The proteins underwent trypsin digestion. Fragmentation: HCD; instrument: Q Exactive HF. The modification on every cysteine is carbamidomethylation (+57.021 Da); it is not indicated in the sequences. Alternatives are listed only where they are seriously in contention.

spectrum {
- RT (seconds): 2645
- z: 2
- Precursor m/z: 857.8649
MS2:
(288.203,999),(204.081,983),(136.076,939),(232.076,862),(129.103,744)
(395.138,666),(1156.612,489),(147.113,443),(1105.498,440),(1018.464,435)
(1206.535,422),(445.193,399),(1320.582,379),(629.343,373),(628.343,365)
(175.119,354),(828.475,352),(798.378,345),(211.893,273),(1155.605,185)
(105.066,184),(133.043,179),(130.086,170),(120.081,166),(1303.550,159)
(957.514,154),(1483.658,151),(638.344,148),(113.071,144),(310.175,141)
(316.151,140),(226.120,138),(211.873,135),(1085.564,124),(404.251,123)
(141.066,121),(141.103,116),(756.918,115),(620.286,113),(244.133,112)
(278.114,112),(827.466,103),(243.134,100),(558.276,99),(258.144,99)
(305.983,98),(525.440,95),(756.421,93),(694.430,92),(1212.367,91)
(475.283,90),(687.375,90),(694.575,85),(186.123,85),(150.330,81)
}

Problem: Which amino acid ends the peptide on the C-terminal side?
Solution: The residue is lysine (K).

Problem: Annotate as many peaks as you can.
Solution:
147.113  y1 +K
404.251  y4 +GSI
475.283  y5 +A
638.344  y6 +Y
798.378  y7 +C
1018.464  y9 +GY
1105.498  y10 +S
1206.535  y11 +T
1320.582  y12 +N
1483.658  y13 +Y
232.076  b2 +CA
395.138  b3 +Y
129.103  y1-H2O
130.086  y1-NH3
1303.550  y12-NH3
133.043  a1
204.081  a2
258.144  internal GSI
278.114  internal YN
136.076  immonium Y

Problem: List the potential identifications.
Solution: CAYNTSGYCYAGSIK [high]